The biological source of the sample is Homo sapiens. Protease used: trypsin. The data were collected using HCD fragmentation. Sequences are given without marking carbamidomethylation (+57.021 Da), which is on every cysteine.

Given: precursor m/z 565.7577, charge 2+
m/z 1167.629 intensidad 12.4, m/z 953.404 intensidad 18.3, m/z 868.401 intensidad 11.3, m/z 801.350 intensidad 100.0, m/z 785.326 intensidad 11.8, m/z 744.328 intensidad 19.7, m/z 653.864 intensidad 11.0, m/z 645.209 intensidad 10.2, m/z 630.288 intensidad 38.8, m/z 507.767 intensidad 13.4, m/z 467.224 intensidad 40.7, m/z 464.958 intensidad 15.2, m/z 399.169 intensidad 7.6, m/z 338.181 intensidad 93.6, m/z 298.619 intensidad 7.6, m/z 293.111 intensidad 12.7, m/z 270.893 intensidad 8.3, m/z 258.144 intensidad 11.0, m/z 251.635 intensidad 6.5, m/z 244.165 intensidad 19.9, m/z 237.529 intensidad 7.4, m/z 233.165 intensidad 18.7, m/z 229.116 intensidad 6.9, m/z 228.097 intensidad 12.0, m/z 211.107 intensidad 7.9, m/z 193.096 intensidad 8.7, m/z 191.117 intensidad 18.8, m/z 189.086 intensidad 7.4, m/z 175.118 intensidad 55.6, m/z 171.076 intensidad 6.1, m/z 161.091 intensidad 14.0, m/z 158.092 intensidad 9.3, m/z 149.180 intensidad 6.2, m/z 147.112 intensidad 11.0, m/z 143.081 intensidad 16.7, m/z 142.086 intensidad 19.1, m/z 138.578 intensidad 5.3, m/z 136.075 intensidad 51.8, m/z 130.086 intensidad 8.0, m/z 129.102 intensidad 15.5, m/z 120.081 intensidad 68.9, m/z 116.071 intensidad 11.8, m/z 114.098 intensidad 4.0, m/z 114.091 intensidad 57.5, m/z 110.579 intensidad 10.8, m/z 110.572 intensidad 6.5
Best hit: [Acetyl]-VSTGNYEYR [almost certain]
Modified residues: acetylation on the N-terminus
Explained intensity: 58%
Protein: PRKCA-binding protein (PICK1, Q9NRD5)
Organism: Homo sapiens
Measured neutral mass: 1129.501 Da
Fragment assignments: 175.118: y1 | 338.181: y2 | 467.224: y3 | 630.288: y4 | 744.328: y5 | 801.350: y6 | 142.086: b1 | 229.116: b2 | 158.092: y1-NH3 | 211.107: b2-H2O | 114.091: a1 | 161.091: int(ST-CO) | 171.076: int(ST-H2O) | 189.086: int(ST) | 293.111: int(YE) | 136.075: imm(Y)